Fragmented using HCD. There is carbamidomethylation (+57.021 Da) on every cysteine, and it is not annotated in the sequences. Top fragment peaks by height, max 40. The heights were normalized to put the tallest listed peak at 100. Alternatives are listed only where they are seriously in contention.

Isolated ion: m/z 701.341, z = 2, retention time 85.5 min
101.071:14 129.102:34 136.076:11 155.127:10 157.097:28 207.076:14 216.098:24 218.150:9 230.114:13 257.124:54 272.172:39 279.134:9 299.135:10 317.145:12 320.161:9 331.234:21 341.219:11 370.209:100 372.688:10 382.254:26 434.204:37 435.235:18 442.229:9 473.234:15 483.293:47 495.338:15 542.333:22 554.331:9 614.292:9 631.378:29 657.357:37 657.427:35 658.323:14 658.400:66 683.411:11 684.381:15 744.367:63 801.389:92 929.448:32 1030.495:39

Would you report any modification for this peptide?
Yes, specifically carbamylation on the N-terminus.

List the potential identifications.
1. [+43.0058]-LSQTQGPPDYPR (prob. 99%)

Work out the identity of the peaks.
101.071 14 imm(Q)
129.102 34 a1
136.076 11 imm(Y)
155.127 10 ?
157.097 28 b1
207.076 14 ?
216.098 24 ?
218.150 9 ?
230.114 13 ?
257.124 54 ?
272.172 39 y2
279.134 9 ?
299.135 10 int. SQT-H2O
317.145 12 int. SQT
320.161 9 ?
331.234 21 ?
341.219 11 ?
370.209 100 ?
372.688 10 y6²⁺
382.254 26 ?
434.204 37 ?
435.235 18 y3
442.229 9 ?
473.234 15 b4
483.293 47 ?
495.338 15 ?
542.333 22 ?
554.331 9 ?
614.292 9 y11-H2O²⁺
631.378 29 ?
657.357 37 ?
657.427 35 ?
658.323 14 ?
658.400 66 ?
683.411 11 ?
684.381 15 ?
744.367 63 y6
801.389 92 y7
929.448 32 y8
1030.495 39 y9

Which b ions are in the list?
b1 and b4.